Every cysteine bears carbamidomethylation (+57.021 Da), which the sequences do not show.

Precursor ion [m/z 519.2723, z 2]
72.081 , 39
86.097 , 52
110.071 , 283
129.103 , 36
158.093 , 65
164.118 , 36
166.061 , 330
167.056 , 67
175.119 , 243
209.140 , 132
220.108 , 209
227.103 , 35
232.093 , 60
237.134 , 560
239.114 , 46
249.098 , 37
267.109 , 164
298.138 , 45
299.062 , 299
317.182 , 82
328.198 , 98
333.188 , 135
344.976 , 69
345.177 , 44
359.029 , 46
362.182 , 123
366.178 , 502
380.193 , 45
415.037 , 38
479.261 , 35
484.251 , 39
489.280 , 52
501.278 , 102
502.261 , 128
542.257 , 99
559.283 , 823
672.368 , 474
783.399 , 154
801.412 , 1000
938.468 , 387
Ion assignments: 72.081 = Imm-V, 86.097 = Imm-L/I, 110.071 = Imm-H, 158.093 = y1-17, 175.119 = y1, 209.140 = a2, 227.103 = int(PE), 237.134 = b2, 239.114 = int(HE-28), 249.098 = int(HE-18), 267.109 = int(HE), 298.138 = int(PEA), 333.188 = y3, 362.182 = int(HEI-18), 366.178 = b3, 380.193 = int(HEI), 479.261 = b4, 542.257 = y5-17, 559.283 = y5, 672.368 = y6, 783.399 = y7-18, 801.412 = y7, 938.468 = y8
Best candidate: VHEIPEASR, secure, 99%
Precursor mass error: -0.1 ppm; Share of listed intensity explained: 76%; Cleavages seen: 6 of 8; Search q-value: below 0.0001; Precursor neutral mass: 1036.530 Da

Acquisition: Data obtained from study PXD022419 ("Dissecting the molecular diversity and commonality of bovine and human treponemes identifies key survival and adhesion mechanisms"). Proteins were cut into peptides with trypsin. Which instrument? Q Exactive.